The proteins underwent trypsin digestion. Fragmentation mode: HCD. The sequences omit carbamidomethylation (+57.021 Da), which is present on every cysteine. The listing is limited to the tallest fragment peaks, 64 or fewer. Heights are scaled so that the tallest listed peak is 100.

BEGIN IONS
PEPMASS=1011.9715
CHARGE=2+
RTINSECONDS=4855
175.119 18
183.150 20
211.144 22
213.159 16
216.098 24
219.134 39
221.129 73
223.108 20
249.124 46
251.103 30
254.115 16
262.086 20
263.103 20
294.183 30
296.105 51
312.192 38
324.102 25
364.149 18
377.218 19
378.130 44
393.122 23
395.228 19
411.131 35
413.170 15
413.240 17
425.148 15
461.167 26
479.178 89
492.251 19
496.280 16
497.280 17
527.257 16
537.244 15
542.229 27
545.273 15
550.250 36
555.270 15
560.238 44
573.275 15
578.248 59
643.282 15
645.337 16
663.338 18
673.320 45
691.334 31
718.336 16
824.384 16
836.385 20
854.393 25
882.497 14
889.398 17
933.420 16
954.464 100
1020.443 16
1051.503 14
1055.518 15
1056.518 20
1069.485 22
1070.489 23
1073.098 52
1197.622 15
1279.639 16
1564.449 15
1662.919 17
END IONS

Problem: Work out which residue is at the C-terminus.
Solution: L/I = leucine or isoleucine.

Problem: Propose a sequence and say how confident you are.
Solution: TFDDVLYNTPLTTCYSL
Conf.: secure
Alternatives: -

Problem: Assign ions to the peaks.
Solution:
183.150 → internal PL-CO
211.144 → internal PL
213.159 → internal VL
216.098 → internal NT
219.134 → y2
221.129 → a2
223.108 → internal YS-CO
249.124 → b2
251.103 → internal YS
262.086 → internal TC
263.103 → internal FD
294.183 → internal TPL-H2O
296.105 → internal CY-CO
312.192 → internal TPL
324.102 → internal CY
364.149 → b3
378.130 → internal FDD
393.122 → internal CYS-H2O
411.131 → internal CYS
413.240 → internal TPLT
425.148 → internal TCY
461.167 → b4-H2O
479.178 → b4
542.229 → y4
550.250 → a5
560.238 → b5-H2O
573.275 → internal PLTTC
578.248 → b5
643.282 → y5
663.338 → a6
673.320 → b6-H2O
691.334 → b6
836.385 → b7-H2O
854.393 → b7
954.464 → y8
1055.518 → y9
1056.518 → y9 iso1
1069.485 → b9
1070.489 → b9 iso1
1279.639 → b11

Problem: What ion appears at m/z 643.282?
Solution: It is y5 at m/z 643.282: the last 5 residues (TCYSL), charge 1+.

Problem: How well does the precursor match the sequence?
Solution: The calculated m/z comes out at 1011.9719, for an error of -0.4 ppm.

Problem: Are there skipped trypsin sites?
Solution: Zero missed sites.

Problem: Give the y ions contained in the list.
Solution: y2, y4, y5, y8 and y9.